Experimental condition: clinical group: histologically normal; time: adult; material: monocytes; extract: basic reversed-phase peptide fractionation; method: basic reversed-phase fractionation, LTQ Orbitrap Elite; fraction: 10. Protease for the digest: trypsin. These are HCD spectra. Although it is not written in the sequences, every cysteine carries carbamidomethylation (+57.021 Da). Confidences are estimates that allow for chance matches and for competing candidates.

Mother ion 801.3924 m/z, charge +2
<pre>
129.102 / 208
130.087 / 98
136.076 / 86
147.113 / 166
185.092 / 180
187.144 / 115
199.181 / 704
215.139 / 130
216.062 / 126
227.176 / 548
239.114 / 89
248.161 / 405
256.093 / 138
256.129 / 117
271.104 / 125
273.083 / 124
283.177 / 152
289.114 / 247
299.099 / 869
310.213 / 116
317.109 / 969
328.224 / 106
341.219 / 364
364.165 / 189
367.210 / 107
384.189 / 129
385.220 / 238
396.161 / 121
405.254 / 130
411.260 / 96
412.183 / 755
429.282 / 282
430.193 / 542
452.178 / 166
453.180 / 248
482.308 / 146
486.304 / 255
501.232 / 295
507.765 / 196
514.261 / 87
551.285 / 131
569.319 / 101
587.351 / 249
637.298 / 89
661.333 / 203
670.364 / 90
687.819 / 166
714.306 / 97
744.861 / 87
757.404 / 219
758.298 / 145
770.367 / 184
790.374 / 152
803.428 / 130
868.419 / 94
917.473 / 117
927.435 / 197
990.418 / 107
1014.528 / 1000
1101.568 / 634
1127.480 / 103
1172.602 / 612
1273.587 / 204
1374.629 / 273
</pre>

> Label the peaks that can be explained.
1014.528: y_10 | 317.109: b_3 | 299.099: b_3-H2O | 412.183: b_4-H2O | 1101.568: y_11 | 1172.602: y_12 | 430.193: b_4 | 501.232: b_5 | 429.282: y_4 | 486.304: y_5 | 587.351: y_6 | 289.114: a_3 | 129.102: y_1-H2O | 507.765: y_10²⁺ | 185.092: internal-SP | 147.113: y_1 | 283.177: internal-PGK | 551.285: y_11²⁺ | 803.428: y_8 | 215.139: internal-TL | 216.062: b_2 | 256.129: internal-ASP | 917.473: y_9 | 187.144: internal-TL-CO | 130.087: y_1-NH3

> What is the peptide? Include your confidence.
(+43.01)-GDTLASPNSETGPGKK
Reliability: 99%

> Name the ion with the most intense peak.
It is y_10 at m/z 1014.528: the last 10 residues (PNSETGPGKK), charge 1+.

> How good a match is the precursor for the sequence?
The calculated value is m/z 801.3919, and the resulting error is +0.6 ppm.

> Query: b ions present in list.
b2, b3, b4 and b5.

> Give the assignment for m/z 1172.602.
Ion y_12 is the peak at m/z 1172.602: the last 12 residues (ASPNSETGPGKK), charge 1+.